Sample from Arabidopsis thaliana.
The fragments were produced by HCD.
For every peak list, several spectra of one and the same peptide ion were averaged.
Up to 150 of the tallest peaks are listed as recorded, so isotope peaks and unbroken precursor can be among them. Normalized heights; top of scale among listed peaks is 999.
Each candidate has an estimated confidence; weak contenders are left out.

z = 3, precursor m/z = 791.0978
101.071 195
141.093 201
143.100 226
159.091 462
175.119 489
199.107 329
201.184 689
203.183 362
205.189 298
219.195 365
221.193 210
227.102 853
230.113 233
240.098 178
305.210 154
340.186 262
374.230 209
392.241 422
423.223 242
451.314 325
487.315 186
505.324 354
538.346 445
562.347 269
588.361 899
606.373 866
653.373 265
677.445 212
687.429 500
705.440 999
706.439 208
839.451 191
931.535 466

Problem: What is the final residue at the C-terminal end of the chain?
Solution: Lysine, i.e. K.

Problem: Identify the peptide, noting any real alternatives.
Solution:
  (itraq8)-SLTVPELTQQMWDSK(itraq8): 99%

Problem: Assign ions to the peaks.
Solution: 705.440 -> b4+; 588.361 -> b3-H2O+; 606.373 -> b3+; 227.102 -> internal-PE; 687.429 -> b4-H2O+; 931.535 -> b6+; 159.091 -> immonium W; 538.346 -> y2+; 392.241 -> b1+; 505.324 -> b2+; 199.107 -> internal-PE-CO; 451.314 -> y1+; 653.373 -> y3+; 340.186 -> internal-PEL; 230.113 -> internal-TQ; 677.445 -> a4+; 706.439 -> b4+ isotope; 101.071 -> immonium Q; 839.451 -> y4+; 487.315 -> b2-H2O+; 305.210 -> cleaved tag

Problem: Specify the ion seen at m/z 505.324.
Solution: It is b2+ at m/z 505.324: the first 2 residues (SL), charge 1+.